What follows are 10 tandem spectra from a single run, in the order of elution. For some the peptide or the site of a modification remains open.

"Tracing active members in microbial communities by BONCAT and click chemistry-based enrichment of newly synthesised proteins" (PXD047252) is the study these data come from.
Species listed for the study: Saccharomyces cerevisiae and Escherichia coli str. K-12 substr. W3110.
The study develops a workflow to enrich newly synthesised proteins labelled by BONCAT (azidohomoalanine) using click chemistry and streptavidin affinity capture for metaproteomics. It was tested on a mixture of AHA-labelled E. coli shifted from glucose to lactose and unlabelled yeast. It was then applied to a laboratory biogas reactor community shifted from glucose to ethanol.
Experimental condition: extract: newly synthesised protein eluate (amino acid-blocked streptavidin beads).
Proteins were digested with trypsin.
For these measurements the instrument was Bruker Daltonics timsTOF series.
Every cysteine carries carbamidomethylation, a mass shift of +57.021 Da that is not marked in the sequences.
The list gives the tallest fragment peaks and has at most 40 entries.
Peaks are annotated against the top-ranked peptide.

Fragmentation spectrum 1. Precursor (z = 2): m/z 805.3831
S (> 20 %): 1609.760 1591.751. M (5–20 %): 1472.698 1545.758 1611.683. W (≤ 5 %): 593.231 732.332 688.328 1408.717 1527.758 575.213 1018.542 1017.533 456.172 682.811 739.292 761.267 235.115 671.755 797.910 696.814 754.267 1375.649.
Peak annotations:
1017.533: y10
1375.649: y13 +END
688.328: y13^2+
1472.698: y14 +P
235.115: b2 +HP
593.231: b5 +END
696.814: b13^2+
732.332: b14^2+ +A
575.213: b5-H2O
1609.760: p
1018.542: y10 isotope
Sequences that fit:
1. HPENDPKGEGM[+15.9949]AIAK (prob. 90%)
PTMs: oxidation on M11; Order not fixed by the main ion series: E3-D5, P6-I13

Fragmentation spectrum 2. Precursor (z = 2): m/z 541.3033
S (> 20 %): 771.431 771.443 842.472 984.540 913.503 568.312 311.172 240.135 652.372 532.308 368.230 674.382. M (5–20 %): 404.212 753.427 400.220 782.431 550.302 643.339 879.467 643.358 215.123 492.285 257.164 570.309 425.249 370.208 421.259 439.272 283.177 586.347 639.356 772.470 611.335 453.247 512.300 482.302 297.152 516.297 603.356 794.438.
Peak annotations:
404.212: y4
532.308: y5 +K
603.356: y6 +A
674.382: y7 +A
771.431: y8 +P
842.472: y9 +A
913.503: y10 +A
984.540: y11 +A
240.135: b3 +PAA
311.172: b4 +A
550.302: b7 +PAA
753.427: y8-H2O
283.177: a4
368.230: internal-PAAK
400.220: internal-AKAE
568.312: internal-PAAKAE
Sequences that fit:
1. PAAAPAAKAEGK (prob. 99%)
PTMs: none; Order not fixed by the main ion series: A9-K12

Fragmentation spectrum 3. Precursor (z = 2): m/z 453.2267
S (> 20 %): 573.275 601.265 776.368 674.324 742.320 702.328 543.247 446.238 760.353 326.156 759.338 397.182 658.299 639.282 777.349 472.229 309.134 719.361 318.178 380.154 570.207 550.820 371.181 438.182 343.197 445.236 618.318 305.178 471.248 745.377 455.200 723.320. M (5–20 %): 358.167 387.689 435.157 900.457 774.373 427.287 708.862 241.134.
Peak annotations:
305.178: y3 +TGK
719.361: y6 +REE
472.229: b3 +WRE
601.265: b4 +E
702.328: b5 +T
759.338: b6 +G
326.156: b2-NH3
455.200: b3-NH3
742.320: b6-NH3
573.275: a4
674.324: a5
Sequences that fit:
1. WREETGK (prob. 95%)
PTMs: none; Order not fixed by the main ion series: R2-E3

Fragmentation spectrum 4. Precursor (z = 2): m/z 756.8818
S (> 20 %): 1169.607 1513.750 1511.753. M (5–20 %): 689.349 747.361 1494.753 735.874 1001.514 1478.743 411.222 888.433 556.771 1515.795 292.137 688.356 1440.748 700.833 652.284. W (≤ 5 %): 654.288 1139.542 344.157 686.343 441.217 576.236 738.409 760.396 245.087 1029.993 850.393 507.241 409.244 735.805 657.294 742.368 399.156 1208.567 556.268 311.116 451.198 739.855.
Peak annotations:
688.356: y5
888.433: y7 +EA
1001.514: y8 +L
1169.607: y10 +PA
245.087: b2 +[+43.0058]-SN
344.157: b3 +V
742.368: y6-NH3
411.222: internal-PALE
Sequences that fit:
1. [+43.0058]-SNVPALEACPQKR (prob. 70%)

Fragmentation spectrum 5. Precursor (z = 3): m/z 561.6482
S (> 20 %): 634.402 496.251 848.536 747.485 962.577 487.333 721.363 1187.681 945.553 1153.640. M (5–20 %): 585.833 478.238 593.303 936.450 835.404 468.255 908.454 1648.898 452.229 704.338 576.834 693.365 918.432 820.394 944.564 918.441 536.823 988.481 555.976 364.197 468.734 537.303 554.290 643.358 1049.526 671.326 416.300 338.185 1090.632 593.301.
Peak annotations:
416.300: y3 +IKR
487.333: y4 +A
634.402: y5 +F
747.485: y6 +L
848.536: y7 +T
962.577: y8 +N
1090.632: y9 +Q
1187.681: y10 +P
496.251: b5
593.303: b6 +P
721.363: b7 +Q
835.404: b8 +N
936.450: b9 +T
1049.526: b10 +L
944.564: y8-H2O
945.553: y8-NH3
536.823: y9-H2O^2+
537.303: y9-NH3^2+
585.833: y10-NH3^2+
364.197: b4-H2O
478.238: b5-H2O
704.338: b7-NH3
918.441: b9-H2O
468.255: a5
693.365: a7
908.454: a9
555.976: p-NH3^3+
554.290: internal-PQNTL
Sequences that fit:
1. QAVT[-18.0106]NPQNTLFAIKR (prob. 85%)
PTMs: dehydration on T4; Order not fixed by the main ion series: Q1-N5, I13-R15

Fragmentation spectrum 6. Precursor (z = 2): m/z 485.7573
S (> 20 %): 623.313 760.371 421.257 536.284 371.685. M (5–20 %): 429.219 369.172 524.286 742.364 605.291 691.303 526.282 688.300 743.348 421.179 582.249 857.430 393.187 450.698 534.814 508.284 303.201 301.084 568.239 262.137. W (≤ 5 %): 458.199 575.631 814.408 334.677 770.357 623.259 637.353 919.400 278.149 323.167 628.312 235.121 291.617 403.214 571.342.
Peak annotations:
421.257: y3 +VFR
536.284: y4 +D
623.313: y5 +S
760.371: y6 +H
857.430: y7 +P
429.219: y7^2+
742.364: y6-H2O
743.348: y6-NH3
371.685: y6-H2O^2+
235.121: internal-PH
Sequences that fit:
1. LPHSDVFR (prob. 99%)
PTMs: none; Order not fixed by the main ion series: V6-R8

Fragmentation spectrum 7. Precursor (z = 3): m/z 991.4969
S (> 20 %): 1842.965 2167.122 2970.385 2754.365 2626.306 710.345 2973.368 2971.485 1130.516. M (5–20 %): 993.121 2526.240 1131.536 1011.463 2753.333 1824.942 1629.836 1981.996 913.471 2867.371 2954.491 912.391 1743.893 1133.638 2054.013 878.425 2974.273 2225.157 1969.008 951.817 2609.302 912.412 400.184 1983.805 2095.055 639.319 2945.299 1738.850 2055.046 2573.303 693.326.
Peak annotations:
1130.516: y11
2095.055: y21
2573.303: y27
400.184: b4
639.319: b7 +PAA
710.345: b8 +A
878.425: b10 +PA
1629.836: b18
1743.893: b19 +N
1842.965: b20 +V
2055.046: b22 +PD
2225.157: b24 +IG
2526.240: b27 +GDE
2754.365: b29 +VE
2626.306: y28-H2O
693.326: b8-NH3
1824.942: b20-H2O
913.471: b20-NH3^2+
Sequences that fit:
1. QEAAPAAAPAPAAGVKEVNVPDIGGDEVEVT (prob. 90%)
PTMs: none; Order not fixed by the main ion series: Q1-A4, P5-A7, P9-A10, P11-V18, P21-D22, I23-G24, G25-E27, V28-E29, V30-T31

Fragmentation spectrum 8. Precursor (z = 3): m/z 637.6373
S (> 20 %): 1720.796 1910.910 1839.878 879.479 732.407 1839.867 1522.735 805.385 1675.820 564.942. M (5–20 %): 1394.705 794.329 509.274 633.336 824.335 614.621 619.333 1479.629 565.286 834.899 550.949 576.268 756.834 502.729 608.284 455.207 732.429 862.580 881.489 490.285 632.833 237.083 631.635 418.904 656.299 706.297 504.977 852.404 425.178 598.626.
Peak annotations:
490.285: y4
619.333: y5 +E
732.407: y6 +L
879.479: y7 +F
632.833: y10^2+ +FTH
1522.735: y12 +EE
805.385: y13^2+ +S
564.942: y14^3+ +T[-18.0106]
1839.878: y15 +F
794.329: b7
631.635: p-H2O^3+
1910.910: p
Sequences that fit:
1. AFT[-18.0106]SEEFTHFLEELTK (prob. 85%)
PTMs: dehydration on T3; Order not fixed by the main ion series: T8-H9, E13-K16

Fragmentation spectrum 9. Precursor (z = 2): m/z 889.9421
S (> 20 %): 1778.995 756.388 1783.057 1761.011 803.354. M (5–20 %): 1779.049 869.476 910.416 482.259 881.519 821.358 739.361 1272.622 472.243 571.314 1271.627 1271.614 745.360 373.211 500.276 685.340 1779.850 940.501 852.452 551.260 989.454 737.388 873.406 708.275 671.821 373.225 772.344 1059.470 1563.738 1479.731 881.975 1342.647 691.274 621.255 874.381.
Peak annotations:
910.416: y9
500.276: b5
571.314: b6 +A
685.340: b7 +N
756.388: b8 +A
869.476: b9 +I
940.501: b10 +A
1271.614: b13 +DSE
1342.647: b14 +A
821.358: y8-H2O
482.259: b5-H2O
739.361: b8-NH3
852.452: b9-NH3
1272.622: b13 isotope
Sequences that fit:
1. GTEIVANAIADSEAFSIA (prob. 90%)
PTMs: none; Order not fixed by the main ion series: G1-V5, D11-E13, F15-A18

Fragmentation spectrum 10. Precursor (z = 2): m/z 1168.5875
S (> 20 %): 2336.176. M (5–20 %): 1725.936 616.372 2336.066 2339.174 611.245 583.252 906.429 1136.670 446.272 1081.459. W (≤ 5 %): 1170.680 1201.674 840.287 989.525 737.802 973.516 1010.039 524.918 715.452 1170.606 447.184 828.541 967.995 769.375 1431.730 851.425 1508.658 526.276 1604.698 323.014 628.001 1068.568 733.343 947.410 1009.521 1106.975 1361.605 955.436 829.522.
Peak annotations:
446.272: y4
616.372: y6 +GI
715.452: y7 +V
828.541: y8 +L
1725.936: y16
973.516: y18^2+ +GY
611.245: b6
906.429: b9 +PVV
1508.658: b14
1361.605: b13-H2O
1604.698: b15-NH3
583.252: a6
2336.176: p
Sequences that fit:
1. N[+0.9840]GFAGYPVVTEENELVGIITGR (prob. 70%)